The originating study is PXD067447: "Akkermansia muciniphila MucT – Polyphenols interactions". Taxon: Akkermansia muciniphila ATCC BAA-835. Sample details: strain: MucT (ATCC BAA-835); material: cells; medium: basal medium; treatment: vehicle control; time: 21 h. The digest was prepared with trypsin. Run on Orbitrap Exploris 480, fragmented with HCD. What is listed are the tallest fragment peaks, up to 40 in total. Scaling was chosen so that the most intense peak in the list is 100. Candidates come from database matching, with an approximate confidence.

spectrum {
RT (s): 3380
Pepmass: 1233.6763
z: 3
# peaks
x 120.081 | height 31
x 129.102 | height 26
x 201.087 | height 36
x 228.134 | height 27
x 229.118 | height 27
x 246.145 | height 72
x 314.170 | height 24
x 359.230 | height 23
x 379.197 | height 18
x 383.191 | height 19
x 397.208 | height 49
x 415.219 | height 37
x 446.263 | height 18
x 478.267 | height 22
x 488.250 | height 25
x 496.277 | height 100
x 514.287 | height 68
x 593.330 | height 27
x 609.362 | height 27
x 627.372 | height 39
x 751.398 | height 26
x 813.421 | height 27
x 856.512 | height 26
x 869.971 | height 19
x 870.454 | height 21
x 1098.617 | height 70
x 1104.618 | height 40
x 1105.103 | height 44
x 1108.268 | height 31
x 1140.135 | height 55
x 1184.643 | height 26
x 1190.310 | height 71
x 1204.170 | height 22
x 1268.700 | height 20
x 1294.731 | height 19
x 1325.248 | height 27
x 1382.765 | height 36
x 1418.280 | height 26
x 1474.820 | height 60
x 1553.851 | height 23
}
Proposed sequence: EALTVIKTNQPVSDELLDKIAKEIDAISAFSLNL - very strong
Modifications: none
Monoisotopic mass: 3698.0030 Da
Bonds covered: 22 of 33
Protein: D-3-phosphoglycerate dehydrogenase (Amuc_0705, B2UQ07)
Protein positions: 490-523
Taxon: Akkermansia muciniphila
Observed mass: 3698.007 Da
Labelled peaks: {"246.15": "y2", "359.23": "y3", "446.26": "y4", "593.33": "y5", "751.40": "y7", "201.09": "b2", "314.17": "b3", "415.22": "b4", "514.29": "b5", "627.37": "b6", "856.51": "b8", "1098.62": "b10", "1294.73": "b12", "813.42": "b15 2+", "869.97": "b16 2+", "1104.62": "b20 2+", "1140.14": "b21 2+", "1204.17": "b22 2+", "1268.70": "b23 2+", "1325.25": "b24 2+", "1382.77": "b25 2+", "1418.28": "b26 2+", "1474.82": "b27 2+", "1553.85": "b29 2+", "228.13": "y2-H2O", "229.12": "y2-NH3", "397.21": "b4-H2O", "496.28": "b5-H2O", "609.36": "b6-H2O", "120.08": "immonium F"}